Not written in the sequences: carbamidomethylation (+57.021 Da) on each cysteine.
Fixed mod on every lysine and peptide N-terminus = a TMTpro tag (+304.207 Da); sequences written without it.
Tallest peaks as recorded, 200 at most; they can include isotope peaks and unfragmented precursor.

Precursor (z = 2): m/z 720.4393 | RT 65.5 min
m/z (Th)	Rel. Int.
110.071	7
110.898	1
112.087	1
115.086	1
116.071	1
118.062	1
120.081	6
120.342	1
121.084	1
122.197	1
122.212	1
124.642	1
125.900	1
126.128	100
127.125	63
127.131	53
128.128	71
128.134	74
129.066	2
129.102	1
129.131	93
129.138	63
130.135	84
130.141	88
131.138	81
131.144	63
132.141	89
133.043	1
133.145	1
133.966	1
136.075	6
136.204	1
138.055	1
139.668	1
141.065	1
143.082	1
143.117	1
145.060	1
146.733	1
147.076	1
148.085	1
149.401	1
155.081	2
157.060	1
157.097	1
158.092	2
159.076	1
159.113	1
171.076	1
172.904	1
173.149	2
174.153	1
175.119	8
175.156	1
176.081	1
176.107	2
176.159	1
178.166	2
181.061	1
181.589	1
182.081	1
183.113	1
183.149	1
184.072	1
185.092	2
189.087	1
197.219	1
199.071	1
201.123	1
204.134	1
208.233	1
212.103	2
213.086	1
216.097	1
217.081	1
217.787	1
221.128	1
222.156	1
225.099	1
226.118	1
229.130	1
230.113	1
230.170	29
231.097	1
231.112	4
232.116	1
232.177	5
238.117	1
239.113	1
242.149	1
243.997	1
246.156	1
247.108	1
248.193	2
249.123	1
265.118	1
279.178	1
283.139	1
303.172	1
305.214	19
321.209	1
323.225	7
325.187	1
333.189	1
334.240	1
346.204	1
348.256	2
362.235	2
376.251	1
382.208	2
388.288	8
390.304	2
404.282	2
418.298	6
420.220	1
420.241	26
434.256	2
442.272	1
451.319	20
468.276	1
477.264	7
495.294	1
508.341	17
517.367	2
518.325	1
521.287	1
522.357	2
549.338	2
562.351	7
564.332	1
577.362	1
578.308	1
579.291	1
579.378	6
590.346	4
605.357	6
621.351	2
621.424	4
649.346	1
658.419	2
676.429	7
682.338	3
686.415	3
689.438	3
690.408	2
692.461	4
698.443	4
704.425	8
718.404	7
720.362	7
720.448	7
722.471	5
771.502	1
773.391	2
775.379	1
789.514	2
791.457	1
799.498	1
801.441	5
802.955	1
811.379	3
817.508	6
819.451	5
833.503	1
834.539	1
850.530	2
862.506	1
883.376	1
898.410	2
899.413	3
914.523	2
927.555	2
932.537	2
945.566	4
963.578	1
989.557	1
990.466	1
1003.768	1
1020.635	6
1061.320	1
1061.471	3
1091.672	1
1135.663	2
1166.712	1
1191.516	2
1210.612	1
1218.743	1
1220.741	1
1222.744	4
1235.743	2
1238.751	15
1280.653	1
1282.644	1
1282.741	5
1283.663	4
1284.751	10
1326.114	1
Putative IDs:
#1 N[Deamidated]GIQTIGK	very high
Calculated mass: 1438.8641 Da | Precursor error: -0.0 ppm | Backbone bonds with an ion: 7 of 7 | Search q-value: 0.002 | Measured neutral mass: 1438.864 Da
Peak annotations: reporter (126.128), reporter (127.125), reporter (127.131), reporter (128.128), reporter (128.134), reporter (129.131), reporter (129.138), reporter (130.135), reporter (130.141), reporter (131.138), reporter (131.144), reporter (132.141), reporter (133.145), whole tag (305.214), b1 (420.241), y1 (451.319), b2 (477.264), y2 (508.341), a3 (562.351), b3 (590.346), y3 (621.424), a4 (690.408), b4 (718.404), y4 (722.471), a5 (791.457), b5-H2O (801.441), b5 (819.451), y5-NH3 (833.503), y5 (850.530), b6-H2O (914.523), b6 (932.537), b7 (989.557), y7 (1020.635)

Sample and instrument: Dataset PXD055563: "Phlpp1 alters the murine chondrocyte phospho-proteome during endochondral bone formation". The sample was sourced from Mus musculus. Sample conditions: material: chondrocytes; extract: total protein (unenriched); fraction: 05. The enzyme used for digestion was trypsin. MS/MS acquired on Orbitrap Fusion Lumos.